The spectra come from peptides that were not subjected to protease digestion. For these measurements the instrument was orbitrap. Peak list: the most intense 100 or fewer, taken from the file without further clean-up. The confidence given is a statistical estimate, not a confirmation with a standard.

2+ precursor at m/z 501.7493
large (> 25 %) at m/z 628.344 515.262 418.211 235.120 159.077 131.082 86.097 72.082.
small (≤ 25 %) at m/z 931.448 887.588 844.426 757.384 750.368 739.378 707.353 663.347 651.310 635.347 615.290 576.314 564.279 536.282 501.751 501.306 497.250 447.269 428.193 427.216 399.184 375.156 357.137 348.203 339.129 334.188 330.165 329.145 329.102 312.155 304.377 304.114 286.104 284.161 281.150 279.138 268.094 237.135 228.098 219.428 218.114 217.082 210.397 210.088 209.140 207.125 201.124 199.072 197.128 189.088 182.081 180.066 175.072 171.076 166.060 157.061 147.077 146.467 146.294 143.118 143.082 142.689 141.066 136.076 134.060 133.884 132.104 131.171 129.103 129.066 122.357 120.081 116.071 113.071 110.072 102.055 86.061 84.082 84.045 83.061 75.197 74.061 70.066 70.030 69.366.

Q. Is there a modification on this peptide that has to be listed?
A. None to report.

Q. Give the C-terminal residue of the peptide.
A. The residue is tyrosine (Y).

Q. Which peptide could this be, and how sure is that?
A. ASSELPHVY, near certain

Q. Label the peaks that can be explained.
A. 515.26 (y4), 235.12 (int. PH), 131.08 (a2), 159.08 (b2), 86.10 (imm L/I), 418.21 (y3), 72.08 (imm V), 628.34 (y5), 217.08 (int. SE), 844.43 (y7), 334.19 (int. PHV), 237.14 (int. HV), 189.09 (int. SE-28), 136.08 (imm Y), 182.08 (y1), 110.07 (imm H), 757.38 (y6), 228.10 (b3-18), 286.10 (int. SSE-18), 199.07 (int. SE-18), 218.11 (a3), 70.07 (imm P), 207.13 (int. PH-28), 147.08 (int. SS-28), 304.11 (int. SSE), 175.07 (int. SS), 141.07 (b2-18), 447.27 (int. LPHV), 102.06 (imm E), 348.20 (int. LPH), 312.16 (int. SEL-18), 281.15 (y2), 209.14 (int. HV-28), 84.05 (imm E-18), 931.45 (y8), 157.06 (int. SS-18), 497.25 (y4-18), 739.38 (y6-18), 357.14 (b4-18), 330.17 (int. SEL), 501.75 (parent^2), 375.16 (b4), 427.22 (int. SELP)

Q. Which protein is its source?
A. Vitamin D 25-hydroxylase (CYP2R1, Q6VVX0), residues 57 to 65.

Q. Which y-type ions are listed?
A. y1, y2, y3, y4, y5, y6, y7 and y8.

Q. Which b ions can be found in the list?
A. b2 and b4.